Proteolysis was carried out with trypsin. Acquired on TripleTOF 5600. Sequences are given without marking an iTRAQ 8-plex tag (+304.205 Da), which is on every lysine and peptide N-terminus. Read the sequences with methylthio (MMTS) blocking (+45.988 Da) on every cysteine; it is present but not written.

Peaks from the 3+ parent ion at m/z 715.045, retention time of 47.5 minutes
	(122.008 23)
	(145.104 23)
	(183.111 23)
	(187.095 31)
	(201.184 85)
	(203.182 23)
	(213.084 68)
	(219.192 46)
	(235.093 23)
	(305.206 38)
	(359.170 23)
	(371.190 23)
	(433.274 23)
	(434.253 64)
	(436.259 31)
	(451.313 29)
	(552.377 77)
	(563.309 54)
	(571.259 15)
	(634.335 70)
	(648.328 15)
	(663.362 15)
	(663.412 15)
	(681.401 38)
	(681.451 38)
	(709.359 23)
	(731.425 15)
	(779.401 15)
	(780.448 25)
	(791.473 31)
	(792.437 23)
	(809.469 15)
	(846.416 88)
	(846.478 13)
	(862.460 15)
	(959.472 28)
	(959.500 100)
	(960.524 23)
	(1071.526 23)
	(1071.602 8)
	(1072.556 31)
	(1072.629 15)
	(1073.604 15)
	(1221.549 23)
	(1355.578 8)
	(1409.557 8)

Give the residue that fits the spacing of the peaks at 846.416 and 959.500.
The residue mass of leucine or isoleucine (L/I) is 113.084, which matches the gap of 113.084.

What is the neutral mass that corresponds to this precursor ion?
With 1.00728 as the proton mass, (m/z − 1.00728) × 3 = 2142.113 Da.

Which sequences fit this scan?
EEAPDILCLQETK
Confidence: secure, 99%

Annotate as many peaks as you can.
371.190 = internal LQE, 434.253 = b1, 451.313 = y1, 563.309 = b2, 634.335 = b3, 681.401 = y3, 709.359 = p-17^3+, 792.437 = y4-17, 809.469 = y4, 846.416 = b5, 959.500 = b6

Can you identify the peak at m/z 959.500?
The peak at m/z 959.500 is b6: the first 6 residues (EEAPDI), charge 1+.

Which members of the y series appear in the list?
y1, y3 and y4.